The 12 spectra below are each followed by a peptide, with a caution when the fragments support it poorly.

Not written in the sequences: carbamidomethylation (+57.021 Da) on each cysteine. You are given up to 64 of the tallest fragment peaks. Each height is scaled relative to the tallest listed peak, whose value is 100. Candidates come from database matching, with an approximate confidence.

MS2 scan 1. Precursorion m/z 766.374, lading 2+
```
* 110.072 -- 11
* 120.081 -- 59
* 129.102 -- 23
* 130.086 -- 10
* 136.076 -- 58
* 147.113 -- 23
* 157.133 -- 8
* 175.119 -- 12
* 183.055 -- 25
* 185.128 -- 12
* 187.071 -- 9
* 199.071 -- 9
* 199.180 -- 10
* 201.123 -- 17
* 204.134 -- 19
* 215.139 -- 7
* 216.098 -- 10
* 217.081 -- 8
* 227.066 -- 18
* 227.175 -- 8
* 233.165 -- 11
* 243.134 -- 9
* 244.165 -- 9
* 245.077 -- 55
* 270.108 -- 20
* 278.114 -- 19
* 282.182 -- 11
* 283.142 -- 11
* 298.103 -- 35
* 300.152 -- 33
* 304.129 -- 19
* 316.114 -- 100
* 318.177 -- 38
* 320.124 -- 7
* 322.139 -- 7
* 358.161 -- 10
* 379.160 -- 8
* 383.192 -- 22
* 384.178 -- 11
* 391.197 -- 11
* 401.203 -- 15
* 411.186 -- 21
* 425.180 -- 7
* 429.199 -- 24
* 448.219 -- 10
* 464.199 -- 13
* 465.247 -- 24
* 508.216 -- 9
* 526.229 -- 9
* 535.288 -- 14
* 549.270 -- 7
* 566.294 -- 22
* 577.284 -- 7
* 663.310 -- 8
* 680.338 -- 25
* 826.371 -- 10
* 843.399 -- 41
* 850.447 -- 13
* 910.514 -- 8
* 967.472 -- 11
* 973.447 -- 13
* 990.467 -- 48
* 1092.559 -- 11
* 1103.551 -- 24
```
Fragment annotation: 120.081 immonium F, 129.102 y1-H2O, 130.086 y1-NH3, 136.076 immonium Y, 147.113 y1, 157.133 int. AL-CO, 185.128 int. AL, 187.071 int. DA, 199.180 int. LL-CO, 204.134 y2, 216.098 int. NT, 217.081 a2, 227.066 b2-H2O, 227.175 int. LL, 245.077 b2, 278.114 int. YN, 298.103 b3-H2O, 316.114 b3, 318.177 y3, 379.160 int. YNT, 401.203 a4, 411.186 b4-H2O, 425.180 int. FYN, 429.199 b4, 448.219 y4-NH3, 465.247 y4, 526.229 int. FYNT, 549.270 y5-NH3, 566.294 y5, 663.310 y6-NH3, 680.338 y6, 826.371 y7-NH3, 843.399 y7, 973.447 y8-NH3, 990.467 y8, 1103.551 y9
Proposed peptide: EDALLFYNTFNGK
Probability correct: 99%
Elemental formula: C71H102N16O22 | Observed mass: 1530.733 Da | Order taken from the database: E1-D2

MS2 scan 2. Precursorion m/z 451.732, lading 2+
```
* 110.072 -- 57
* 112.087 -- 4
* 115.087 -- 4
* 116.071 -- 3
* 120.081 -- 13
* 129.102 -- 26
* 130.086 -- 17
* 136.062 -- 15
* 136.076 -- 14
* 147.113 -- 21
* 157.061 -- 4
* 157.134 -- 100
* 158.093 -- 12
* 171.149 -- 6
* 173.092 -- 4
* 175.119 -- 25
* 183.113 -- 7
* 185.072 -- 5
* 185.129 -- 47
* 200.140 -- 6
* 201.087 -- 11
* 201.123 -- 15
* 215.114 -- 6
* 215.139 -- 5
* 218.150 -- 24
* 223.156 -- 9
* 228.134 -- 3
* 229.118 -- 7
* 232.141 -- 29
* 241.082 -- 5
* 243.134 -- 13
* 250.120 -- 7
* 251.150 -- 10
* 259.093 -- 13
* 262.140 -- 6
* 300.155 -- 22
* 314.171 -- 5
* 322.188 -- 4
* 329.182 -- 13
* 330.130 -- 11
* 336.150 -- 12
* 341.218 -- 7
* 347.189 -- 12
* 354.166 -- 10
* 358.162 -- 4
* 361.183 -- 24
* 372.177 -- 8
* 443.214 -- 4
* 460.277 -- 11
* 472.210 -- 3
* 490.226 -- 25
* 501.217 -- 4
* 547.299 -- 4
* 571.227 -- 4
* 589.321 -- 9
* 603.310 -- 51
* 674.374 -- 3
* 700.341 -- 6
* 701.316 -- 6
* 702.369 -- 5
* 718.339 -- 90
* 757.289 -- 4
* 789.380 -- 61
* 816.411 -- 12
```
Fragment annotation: 112.087 immonium R-NH3, 157.134 a2, 158.093 y1-NH3, 175.119 y1, 185.129 b2, 201.123 int. DL-CO, 215.114 y2-NH3, 215.139 int. LE-CO, 229.118 int. DL, 232.141 y2, 241.082 int. EE-H2O, 243.134 int. LE, 259.093 int. EE, 300.155 b3, 354.166 int. LEE-H2O, 358.162 int. DLE, 361.183 y3, 372.177 int. LEE, 490.226 y4, 603.310 y5, 701.316 y6-NH3, 718.339 y6, 789.380 y7
Proposed peptide: LADLEEGR
Probability correct: 99%
Elemental formula: C37H63N11O15 | Observed mass: 901.449 Da | Order taken from the database: none

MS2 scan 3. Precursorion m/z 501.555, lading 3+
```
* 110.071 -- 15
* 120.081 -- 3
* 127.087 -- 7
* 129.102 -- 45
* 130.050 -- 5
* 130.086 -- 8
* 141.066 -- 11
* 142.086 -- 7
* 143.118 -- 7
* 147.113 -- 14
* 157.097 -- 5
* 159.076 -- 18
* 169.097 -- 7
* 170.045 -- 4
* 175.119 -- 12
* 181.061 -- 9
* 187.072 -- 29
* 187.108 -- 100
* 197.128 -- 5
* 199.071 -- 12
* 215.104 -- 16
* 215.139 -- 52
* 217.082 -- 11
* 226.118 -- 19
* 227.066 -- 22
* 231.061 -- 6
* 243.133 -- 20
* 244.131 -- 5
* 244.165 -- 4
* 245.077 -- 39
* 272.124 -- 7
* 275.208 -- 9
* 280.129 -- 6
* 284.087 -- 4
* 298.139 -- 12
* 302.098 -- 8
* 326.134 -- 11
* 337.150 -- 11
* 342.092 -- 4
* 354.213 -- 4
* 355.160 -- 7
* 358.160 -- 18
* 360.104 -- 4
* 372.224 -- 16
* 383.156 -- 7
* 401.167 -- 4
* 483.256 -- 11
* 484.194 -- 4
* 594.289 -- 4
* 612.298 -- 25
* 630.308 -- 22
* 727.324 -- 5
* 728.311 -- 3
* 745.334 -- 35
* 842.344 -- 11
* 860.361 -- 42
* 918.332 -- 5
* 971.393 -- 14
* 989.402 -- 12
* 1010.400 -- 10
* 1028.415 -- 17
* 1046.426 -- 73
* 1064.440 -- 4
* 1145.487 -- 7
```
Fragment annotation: none
Proposed peptide: unassigned
Observed mass: 1501.643 Da

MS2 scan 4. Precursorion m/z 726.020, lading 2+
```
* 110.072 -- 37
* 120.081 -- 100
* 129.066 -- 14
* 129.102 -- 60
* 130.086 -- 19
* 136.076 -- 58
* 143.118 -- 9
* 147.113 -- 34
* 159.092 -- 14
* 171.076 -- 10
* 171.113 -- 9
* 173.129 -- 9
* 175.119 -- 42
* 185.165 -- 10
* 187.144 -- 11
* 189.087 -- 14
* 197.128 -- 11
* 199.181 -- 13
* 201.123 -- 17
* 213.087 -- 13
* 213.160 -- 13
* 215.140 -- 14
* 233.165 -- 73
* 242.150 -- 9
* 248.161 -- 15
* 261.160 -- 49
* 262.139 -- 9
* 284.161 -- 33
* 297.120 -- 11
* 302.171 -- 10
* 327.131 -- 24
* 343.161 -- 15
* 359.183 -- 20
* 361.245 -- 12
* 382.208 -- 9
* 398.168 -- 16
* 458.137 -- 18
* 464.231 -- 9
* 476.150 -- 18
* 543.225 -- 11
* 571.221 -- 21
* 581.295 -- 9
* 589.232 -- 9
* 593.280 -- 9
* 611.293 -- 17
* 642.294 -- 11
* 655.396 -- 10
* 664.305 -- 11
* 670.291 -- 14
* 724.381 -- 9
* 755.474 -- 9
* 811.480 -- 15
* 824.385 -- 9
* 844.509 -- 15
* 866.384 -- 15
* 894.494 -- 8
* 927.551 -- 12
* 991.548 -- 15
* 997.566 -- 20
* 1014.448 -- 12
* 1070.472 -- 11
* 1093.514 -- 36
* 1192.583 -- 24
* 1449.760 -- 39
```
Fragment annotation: none
Proposed peptide: not identified
Observed mass: 1450.025 Da

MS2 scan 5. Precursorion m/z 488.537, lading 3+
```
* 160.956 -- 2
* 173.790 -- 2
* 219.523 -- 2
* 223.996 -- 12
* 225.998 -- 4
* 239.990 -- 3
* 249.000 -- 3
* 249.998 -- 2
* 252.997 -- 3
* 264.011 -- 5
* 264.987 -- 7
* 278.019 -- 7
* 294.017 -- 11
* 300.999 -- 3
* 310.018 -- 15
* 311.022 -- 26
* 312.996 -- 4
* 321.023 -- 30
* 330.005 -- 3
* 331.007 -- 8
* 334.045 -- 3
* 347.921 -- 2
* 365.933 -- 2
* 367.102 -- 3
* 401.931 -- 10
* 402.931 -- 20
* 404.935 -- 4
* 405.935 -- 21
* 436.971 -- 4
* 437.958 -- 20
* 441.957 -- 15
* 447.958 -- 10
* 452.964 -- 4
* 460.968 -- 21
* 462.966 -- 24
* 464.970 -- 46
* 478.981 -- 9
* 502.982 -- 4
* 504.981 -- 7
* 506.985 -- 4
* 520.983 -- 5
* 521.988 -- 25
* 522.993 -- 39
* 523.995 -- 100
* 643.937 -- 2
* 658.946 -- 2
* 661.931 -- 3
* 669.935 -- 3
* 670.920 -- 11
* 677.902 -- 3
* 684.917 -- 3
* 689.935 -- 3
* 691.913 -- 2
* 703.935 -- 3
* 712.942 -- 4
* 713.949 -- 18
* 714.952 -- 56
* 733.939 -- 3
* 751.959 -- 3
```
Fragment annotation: none
Proposed peptide: unknown
Observed mass: 1462.589 Da

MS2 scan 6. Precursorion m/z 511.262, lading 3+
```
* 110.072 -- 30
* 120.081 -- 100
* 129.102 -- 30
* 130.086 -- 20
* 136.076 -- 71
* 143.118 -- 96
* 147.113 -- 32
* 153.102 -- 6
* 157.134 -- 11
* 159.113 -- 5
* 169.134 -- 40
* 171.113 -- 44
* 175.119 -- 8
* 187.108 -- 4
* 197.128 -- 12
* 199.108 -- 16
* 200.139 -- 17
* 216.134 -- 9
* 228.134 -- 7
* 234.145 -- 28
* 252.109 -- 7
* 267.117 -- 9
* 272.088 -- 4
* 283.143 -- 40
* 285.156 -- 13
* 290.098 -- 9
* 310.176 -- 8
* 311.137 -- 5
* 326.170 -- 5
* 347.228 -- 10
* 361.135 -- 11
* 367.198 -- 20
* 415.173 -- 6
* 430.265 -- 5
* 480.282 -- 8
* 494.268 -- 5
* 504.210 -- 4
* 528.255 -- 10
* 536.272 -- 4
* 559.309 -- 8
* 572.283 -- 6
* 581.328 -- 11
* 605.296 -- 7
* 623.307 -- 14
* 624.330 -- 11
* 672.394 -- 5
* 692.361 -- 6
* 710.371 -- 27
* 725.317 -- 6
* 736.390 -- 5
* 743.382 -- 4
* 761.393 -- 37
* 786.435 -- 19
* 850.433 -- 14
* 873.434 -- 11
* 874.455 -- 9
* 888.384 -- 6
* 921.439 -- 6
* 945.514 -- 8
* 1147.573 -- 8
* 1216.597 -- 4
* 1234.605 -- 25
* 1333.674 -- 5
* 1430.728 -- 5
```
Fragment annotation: 110.072 immonium H, 129.102 y1-H2O, 130.086 y1-NH3, 136.076 immonium Y, 147.113 y1, 171.113 a2, 199.108 b2, 216.134 y2-H2O, 234.145 y2, 272.088 int. SSD-H2O, 290.098 int. SSD, 347.228 y3, 361.135 int. SSDA, 367.198 b4-H2O, 415.173 int. HNY, 528.255 int. IHNY, 624.330 y5, 743.382 y6-H2O, 761.393 y6, 945.514 y8, 1147.573 y10, 1216.597 y11-H2O, 1234.605 y11, 1333.674 y12, 1430.728 y13
Proposed peptide: TPVSSDAIHNYLSK
Probability correct: 99%
Elemental formula: C67H106N18O23 | Observed mass: 1530.764 Da | Order taken from the database: S5-D6, A7-I8, N10-Y11

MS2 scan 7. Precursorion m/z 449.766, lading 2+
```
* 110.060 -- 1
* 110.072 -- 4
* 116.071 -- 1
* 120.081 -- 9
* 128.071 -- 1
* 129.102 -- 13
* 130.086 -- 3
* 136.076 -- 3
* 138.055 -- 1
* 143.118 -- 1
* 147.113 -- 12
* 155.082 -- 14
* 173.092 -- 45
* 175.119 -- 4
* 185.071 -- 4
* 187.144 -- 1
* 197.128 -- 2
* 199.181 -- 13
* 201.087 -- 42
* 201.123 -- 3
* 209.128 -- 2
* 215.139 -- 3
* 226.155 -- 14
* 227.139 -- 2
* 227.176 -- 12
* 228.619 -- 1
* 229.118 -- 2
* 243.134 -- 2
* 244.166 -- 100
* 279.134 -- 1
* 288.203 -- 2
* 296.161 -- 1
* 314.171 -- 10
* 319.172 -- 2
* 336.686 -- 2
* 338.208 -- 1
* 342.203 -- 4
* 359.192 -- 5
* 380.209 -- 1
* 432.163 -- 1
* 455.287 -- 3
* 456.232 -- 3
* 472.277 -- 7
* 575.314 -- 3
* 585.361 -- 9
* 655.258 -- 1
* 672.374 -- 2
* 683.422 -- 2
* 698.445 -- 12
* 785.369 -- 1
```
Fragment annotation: 129.102 y1-H2O, 130.086 y1-NH3, 147.113 y1, 173.092 a2, 199.181 int. LL-CO, 201.087 b2, 201.123 int. LD-CO, 215.139 int. EL-CO, 226.155 y2-H2O, 227.139 y2-NH3, 227.176 int. LL, 229.118 int. LD, 243.134 int. EL, 244.166 y2, 296.161 b3-H2O, 314.171 b3, 342.203 int. LLD, 359.192 y3, 455.287 int. LLLD, 472.277 y4, 585.361 y5, 698.445 y6
Proposed peptide: AELLLDPK
Probability correct: 95%
Elemental formula: C41H71N9O13 | Observed mass: 897.517 Da | Order taken from the database: A1-E2

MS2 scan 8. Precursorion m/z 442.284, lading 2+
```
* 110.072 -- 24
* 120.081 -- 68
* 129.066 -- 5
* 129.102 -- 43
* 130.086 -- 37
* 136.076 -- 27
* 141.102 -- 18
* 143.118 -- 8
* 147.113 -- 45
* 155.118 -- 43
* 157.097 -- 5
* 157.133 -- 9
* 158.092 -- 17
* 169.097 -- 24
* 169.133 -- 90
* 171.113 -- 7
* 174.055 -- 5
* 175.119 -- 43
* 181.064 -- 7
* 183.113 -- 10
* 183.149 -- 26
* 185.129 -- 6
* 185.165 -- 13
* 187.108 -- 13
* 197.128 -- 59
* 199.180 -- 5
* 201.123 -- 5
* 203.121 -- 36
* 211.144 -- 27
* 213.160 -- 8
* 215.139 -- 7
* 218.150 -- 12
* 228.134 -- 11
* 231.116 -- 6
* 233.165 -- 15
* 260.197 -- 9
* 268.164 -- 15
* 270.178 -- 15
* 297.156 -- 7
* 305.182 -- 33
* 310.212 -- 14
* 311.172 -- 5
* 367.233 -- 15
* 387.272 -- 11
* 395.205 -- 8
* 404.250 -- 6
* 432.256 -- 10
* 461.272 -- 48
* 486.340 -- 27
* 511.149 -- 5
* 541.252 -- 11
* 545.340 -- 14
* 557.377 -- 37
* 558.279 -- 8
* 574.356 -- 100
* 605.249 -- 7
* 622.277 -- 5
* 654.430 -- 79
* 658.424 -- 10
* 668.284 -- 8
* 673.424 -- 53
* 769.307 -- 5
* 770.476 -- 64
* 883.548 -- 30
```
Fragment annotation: 129.102 y1-H2O, 130.086 y1-NH3, 147.113 y1, 183.149 a2, 201.123 y2-NH3, 211.144 b2, 218.150 y2, 305.182 y3, 310.212 b3, 367.233 int. PVIG, 404.250 y4, 461.272 y5, 574.356 y6, 673.424 y7, 770.476 y8
Proposed peptide: LPVIGVSAK
Probability correct: 99%
Elemental formula: C41H74N10O11 | Observed mass: 882.553 Da | Order taken from the database: none

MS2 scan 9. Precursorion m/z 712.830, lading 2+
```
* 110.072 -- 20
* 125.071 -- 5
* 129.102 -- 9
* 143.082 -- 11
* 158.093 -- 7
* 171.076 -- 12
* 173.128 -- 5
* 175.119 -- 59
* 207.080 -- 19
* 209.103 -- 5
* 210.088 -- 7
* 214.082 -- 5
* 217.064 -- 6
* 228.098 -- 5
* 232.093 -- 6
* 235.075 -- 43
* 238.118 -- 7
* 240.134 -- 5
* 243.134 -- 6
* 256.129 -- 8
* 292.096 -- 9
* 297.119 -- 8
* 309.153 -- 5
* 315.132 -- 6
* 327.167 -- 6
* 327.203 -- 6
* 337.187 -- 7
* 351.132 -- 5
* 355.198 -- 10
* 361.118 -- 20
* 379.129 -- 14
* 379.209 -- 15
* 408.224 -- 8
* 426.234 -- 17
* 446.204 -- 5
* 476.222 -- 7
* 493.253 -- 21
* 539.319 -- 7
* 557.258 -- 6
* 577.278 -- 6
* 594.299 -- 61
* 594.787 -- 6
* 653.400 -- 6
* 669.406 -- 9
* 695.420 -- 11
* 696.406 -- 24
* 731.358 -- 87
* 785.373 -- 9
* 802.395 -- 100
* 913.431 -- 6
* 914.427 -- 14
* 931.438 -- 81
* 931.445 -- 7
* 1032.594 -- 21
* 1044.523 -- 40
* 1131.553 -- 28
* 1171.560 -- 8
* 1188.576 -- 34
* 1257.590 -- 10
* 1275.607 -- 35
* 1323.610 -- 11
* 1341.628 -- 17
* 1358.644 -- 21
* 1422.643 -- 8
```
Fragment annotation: none
Proposed peptide: unassigned
Observed mass: 1423.645 Da

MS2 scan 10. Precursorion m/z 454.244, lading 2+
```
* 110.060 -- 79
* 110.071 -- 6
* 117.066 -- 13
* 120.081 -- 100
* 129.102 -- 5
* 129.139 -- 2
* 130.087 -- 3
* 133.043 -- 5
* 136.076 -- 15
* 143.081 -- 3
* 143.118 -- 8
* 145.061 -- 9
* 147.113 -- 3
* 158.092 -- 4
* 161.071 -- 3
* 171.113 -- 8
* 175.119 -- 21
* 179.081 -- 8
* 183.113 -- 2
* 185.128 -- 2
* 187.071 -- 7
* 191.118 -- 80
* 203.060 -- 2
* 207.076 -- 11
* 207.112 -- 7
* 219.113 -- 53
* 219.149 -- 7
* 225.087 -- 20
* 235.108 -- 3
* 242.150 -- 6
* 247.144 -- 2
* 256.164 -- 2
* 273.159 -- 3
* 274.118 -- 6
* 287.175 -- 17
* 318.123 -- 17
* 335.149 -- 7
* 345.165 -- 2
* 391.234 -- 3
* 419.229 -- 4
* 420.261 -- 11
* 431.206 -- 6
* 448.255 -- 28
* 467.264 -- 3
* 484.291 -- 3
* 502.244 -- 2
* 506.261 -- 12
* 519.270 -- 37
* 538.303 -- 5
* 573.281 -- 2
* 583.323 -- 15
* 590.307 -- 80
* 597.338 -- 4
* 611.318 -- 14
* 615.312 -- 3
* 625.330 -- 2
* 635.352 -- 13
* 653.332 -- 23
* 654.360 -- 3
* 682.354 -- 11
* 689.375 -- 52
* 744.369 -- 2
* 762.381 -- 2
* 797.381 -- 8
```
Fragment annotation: 120.081 immonium F, 133.043 immonium C(cam), 143.081 int. AA, 143.118 int. VA-CO, 158.092 y1-NH3, 171.113 int. VA, 175.119 y1, 185.128 int. AL, 191.118 a2, 219.113 b2, 219.149 int. FV-CO, 242.150 int. VAA, 247.144 int. FV, 256.164 int. AAL, 318.123 y2-NH3, 335.149 y2, 431.206 y3-NH3, 502.244 y4-NH3, 519.270 y4, 573.281 y5-NH3, 590.307 y5, 689.375 y6
Proposed peptide: AFVAALCR
Probability correct: 90%
Elemental formula: C40H66N12O10S | Observed mass: 906.473 Da | Order taken from the database: A1-F2, A5-L6

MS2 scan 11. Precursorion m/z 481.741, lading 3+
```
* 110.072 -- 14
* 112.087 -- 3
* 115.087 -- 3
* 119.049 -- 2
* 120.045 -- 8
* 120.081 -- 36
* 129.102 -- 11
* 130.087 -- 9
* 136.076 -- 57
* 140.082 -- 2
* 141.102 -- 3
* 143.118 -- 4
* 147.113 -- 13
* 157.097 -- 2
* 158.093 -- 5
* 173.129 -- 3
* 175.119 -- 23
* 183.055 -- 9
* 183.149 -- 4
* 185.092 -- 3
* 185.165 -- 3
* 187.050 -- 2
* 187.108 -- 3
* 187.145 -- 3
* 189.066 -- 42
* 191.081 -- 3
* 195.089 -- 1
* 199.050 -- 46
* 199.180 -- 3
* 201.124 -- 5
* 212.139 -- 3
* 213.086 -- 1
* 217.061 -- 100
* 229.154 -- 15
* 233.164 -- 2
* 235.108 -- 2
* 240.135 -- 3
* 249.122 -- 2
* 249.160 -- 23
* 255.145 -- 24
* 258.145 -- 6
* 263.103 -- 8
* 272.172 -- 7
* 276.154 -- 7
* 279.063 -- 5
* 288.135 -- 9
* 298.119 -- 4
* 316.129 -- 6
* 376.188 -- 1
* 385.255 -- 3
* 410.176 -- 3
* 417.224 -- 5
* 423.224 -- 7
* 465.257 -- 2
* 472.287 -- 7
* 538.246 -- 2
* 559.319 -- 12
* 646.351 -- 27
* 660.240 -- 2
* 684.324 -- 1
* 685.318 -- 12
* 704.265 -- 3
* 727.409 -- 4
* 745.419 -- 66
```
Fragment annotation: none
Proposed peptide: unknown
Observed mass: 1442.201 Da

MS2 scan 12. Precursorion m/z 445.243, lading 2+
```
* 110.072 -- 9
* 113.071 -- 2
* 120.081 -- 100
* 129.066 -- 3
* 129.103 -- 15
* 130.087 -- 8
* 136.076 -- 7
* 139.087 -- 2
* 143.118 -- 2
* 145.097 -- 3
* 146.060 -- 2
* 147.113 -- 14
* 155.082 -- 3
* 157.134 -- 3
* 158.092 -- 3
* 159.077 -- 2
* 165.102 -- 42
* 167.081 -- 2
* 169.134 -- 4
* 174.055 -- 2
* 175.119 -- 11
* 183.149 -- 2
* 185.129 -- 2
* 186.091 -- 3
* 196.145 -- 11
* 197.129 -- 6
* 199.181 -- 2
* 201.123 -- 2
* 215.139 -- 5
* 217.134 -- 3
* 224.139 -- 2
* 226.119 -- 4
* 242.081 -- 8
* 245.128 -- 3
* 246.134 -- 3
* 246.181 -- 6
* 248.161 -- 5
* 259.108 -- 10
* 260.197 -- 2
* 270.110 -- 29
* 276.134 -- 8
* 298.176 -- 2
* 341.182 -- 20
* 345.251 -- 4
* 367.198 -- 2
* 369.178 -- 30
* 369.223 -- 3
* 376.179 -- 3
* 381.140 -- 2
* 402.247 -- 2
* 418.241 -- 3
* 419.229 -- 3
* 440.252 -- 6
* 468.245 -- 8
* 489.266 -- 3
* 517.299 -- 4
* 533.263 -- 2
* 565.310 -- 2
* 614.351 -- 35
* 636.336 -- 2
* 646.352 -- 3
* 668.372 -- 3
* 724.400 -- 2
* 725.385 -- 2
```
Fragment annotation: 120.081 immonium F, 129.103 y1-H2O, 130.087 y1-NH3, 147.113 y1, 246.181 y2, 259.108 b2-NH3, 270.110 int. PGD, 276.134 b2, 345.251 y3, 369.178 int. PGDV, 468.245 int. PGDVV, 517.299 y5, 614.351 y6, 724.400 y7-H2O, 725.385 y7-NH3
Proposed peptide: FQPGDVVK
Probability correct: 80%
Could also be: other (confidence 20%)
Observed mass: 888.471 Da

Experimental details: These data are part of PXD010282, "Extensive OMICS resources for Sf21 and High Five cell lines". Species listed for the study: Spodoptera frugiperda and Trichoplusia ni. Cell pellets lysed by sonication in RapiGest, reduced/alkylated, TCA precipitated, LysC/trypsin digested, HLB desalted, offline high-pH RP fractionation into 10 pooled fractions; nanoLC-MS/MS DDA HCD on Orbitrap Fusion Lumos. The peptides result from digestion with trypsin. Fragment peaks have been charge-reduced to 1+ wherever their charge could be determined.